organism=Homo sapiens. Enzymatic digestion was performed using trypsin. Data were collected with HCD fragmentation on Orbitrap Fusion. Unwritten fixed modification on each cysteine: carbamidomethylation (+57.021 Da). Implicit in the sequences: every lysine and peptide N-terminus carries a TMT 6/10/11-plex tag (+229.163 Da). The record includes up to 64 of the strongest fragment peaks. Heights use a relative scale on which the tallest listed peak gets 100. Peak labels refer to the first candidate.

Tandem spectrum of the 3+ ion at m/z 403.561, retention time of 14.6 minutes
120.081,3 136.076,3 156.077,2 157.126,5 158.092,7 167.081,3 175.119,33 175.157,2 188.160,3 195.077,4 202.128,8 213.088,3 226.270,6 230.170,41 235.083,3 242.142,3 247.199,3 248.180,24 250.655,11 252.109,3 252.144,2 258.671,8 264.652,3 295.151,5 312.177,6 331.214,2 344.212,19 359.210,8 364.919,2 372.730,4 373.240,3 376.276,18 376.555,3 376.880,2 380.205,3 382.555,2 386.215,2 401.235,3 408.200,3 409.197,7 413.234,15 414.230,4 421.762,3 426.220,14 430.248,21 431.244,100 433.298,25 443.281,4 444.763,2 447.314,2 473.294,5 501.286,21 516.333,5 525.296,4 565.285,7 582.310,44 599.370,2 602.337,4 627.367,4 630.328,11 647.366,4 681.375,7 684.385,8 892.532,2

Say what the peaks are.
{"y1 +R": 175.119, "y2 +H": 312.177, "y3 +N": 426.220, "y5 +GV": 582.310, "y6 +V": 681.375, "b1 +N": 344.212, "b2 +S": 431.244, "b4 +PV": 627.367, "b5 +G": 684.385, "y1-NH3": 158.092, "y2-NH3": 295.151, "y3-NH3": 409.197, "y5-NH3": 565.285, "b2-H2O": 413.234, "a4": 599.370, "internal NH": 252.109, "internal GVNH": 408.200, "cleaved tag": 230.170}

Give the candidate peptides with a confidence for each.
{"NSPVGVNHR": "firm"}

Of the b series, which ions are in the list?
b1, b2, b4 and b5.